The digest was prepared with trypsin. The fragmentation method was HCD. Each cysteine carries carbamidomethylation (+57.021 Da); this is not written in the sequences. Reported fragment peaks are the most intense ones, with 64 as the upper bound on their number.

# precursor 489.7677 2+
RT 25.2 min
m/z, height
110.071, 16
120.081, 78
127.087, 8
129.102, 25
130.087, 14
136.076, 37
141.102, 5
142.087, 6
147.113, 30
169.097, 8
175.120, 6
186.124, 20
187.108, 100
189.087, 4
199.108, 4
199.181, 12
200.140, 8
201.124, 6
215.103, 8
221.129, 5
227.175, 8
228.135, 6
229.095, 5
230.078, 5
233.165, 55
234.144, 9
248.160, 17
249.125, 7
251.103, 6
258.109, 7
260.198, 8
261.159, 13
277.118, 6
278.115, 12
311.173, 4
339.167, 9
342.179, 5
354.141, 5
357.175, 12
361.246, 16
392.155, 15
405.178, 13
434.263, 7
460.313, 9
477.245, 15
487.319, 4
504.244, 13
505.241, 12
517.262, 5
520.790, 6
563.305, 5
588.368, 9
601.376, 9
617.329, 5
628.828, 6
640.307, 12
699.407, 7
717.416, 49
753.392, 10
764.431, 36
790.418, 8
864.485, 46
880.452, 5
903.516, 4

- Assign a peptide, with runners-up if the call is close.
  1. DVYNNIIK (confident)

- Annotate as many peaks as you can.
  - a2, 187.108
- immonium Y, 136.076
- y6, 764.431
- y1, 147.113
- y1-H2O, 129.102
- internal YNN, 392.155
- y1-NH3, 130.087
- internal YNNI, 505.241
- b2, 215.103
- y2, 260.198
- internal NNI, 342.179
- y4, 487.319
Probable second peptide in the scan: IFEQVITK (2+), giving y2 248.160, b2 261.159, y3 361.246, y4 460.313, y5 588.368, b5 617.329, y6 717.416, y7 864.485